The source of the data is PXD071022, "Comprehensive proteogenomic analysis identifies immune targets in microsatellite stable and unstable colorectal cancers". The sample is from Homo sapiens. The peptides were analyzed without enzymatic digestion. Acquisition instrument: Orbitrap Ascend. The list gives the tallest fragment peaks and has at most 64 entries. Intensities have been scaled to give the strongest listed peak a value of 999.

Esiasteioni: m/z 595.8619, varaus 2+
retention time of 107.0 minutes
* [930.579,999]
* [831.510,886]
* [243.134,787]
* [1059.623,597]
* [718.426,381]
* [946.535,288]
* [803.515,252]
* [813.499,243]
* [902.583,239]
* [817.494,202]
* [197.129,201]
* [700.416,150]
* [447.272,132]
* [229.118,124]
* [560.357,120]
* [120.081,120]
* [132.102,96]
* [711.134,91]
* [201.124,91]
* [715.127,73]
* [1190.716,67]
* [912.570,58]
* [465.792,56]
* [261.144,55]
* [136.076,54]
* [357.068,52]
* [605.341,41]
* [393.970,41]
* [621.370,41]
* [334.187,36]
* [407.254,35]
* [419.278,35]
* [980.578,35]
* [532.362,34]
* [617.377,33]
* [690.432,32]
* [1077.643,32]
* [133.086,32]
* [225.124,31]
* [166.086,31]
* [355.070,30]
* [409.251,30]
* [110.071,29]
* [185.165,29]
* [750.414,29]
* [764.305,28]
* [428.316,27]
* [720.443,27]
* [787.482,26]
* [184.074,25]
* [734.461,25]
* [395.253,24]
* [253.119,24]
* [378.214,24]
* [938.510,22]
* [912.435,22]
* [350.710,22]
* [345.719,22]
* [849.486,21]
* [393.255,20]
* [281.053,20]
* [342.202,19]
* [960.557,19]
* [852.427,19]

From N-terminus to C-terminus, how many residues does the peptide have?
Peptide length = 11 residues.

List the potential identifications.
LPVHIGTLVEL
Certainty: very strong, 99%

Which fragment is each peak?
110.071 -> imm(H), 132.102 -> y1, 197.129 -> int PV, 201.124 -> int VE-28, 229.118 -> int VE, 243.134 -> y2-18, 261.144 -> y2, 334.187 -> int PVH, 342.202 -> y3-18, 350.710 -> b7-18^2+, 407.254 -> b8-18^2+, 419.278 -> a4, 447.272 -> b4, 465.792 -> b9^2+, 532.362 -> a5, 560.357 -> b5, 605.341 -> int PVHIGT, 617.377 -> b6, 690.432 -> a7, 700.416 -> b7-18, 718.426 -> b7, 803.515 -> a8, 813.499 -> b8-18, 831.510 -> b8, 902.583 -> a9, 912.570 -> b9-18, 930.579 -> b9, 980.578 -> y9, 1059.623 -> b10, 1190.716 -> parent

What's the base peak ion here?
The peak at m/z 930.579 is the ion b9, which here means the first 9 residues (LPVHIGTLV), charge 1+.

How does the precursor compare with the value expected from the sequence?
theoretical_mz=595.8608; error=+1.8 ppm.

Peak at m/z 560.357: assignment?
At m/z 560.357: b5, corresponding to the first 5 residues (LPVHI), charge 1+.

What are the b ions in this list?
b4, b5, b6, b7, b8, b9 and b10.